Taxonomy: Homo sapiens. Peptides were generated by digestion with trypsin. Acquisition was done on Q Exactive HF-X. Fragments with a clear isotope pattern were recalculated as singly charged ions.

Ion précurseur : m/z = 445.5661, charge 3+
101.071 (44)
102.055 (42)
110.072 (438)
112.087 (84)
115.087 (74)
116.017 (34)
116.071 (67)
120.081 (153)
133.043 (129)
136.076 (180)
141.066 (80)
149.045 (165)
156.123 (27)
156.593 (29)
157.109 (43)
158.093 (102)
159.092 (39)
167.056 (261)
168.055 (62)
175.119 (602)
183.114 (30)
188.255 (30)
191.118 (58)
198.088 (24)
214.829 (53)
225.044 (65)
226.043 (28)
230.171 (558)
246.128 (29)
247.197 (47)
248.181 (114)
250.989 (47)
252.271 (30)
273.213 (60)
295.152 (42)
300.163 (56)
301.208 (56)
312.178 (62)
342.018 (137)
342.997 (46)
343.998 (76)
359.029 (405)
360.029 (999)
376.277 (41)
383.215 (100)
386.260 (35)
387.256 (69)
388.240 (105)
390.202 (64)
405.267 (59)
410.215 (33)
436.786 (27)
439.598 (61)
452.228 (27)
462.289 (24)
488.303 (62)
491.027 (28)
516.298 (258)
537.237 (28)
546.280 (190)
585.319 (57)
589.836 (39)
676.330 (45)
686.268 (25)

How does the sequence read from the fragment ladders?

Neutral precursor mass: 1333.676 Da, from m/z 445.5661 at charge 3+.

Reading from the C-terminal end, the y series starts at water plus a proton (19.018):
y1 175.119: +156.101 = R
y2 312.178: +137.059 = H
y3 383.215: +71.037 = A
y4 546.280: +163.065 = Y
From the last y ion up to MH+: 788.40 = an unresolved gap

For the b series, read from the N-terminus and start from a proton (1.007):
b1 301.208: +300.201 = A with the terminal +229.16
b2 388.240: +87.032 = S
b3 516.298: +128.058 = Q
b4 676.330: +160.032 = C(+57.02)

The complement of y 546.280 lies 113.08 from b 676.330: L/I

matched_peptide = [TMT6plex]-ASQC[Carbamidomethyl]IYAHR; calculated_mass = 1333.676 Da. Telling L from I takes more than these masses.

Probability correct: 0.99
Peak assignments:
- y_1, 175.119
- cleaved tag, 230.171
- immonium H, 110.072
- b_3, 516.298
- y_4, 546.280
- immonium Y, 136.076
- immonium C(cam), 133.043
- b_2, 388.240
- y_1-NH3, 158.093
- y_3, 383.215
- immonium R-NH3, 112.087
- a_3, 488.303
- y_2, 312.178
- a_1, 273.213
- b_1, 301.208
- b_4, 676.330
- immonium Q, 101.071
- y_1-H2O, 157.109
- y_2-NH3, 295.152
- y_2(2+), 156.593